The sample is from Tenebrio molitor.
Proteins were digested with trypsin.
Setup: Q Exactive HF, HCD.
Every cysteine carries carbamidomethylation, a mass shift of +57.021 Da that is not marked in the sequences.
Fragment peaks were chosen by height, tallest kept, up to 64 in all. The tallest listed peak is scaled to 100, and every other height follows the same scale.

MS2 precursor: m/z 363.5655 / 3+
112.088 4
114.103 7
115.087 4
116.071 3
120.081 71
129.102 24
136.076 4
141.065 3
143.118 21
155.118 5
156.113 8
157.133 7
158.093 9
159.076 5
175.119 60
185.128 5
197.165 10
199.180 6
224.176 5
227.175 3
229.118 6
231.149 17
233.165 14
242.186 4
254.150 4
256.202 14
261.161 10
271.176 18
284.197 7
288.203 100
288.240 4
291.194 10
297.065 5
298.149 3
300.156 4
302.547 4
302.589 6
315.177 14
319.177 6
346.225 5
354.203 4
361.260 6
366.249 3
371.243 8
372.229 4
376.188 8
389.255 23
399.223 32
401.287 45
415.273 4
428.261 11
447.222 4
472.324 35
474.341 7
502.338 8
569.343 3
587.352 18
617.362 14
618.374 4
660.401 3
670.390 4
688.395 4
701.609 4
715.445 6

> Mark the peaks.
175.119: y1 +R, 288.203: y2 +L, 401.287: y3 +L, 472.324: y4 +A, 587.352: y5 +D, 242.186: b2 +KI, 389.255: b3 +F, 502.338: b4 +L, 617.362: b5 +D, 158.093: y1-NH3, 271.176: y2-NH3, 569.343: y5-H2O, 224.176: b2-H2O, 371.243: b3-H2O, 372.229: b3-NH3, 670.390: b6-H2O, 361.260: a3, 474.341: a4, 157.133: internal AL-CO, 185.128: internal AL, 199.180: internal LL-CO, 227.175: internal LL, 229.118: internal LD, 233.165: internal IF-CO, 261.161: internal IF, 300.156: internal LDA, 376.188: internal FLD, 447.222: internal FLDA, 112.088: immonium R-NH3, 120.081: immonium F

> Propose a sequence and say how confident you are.
KIFLDALLR
P(correct): 0.99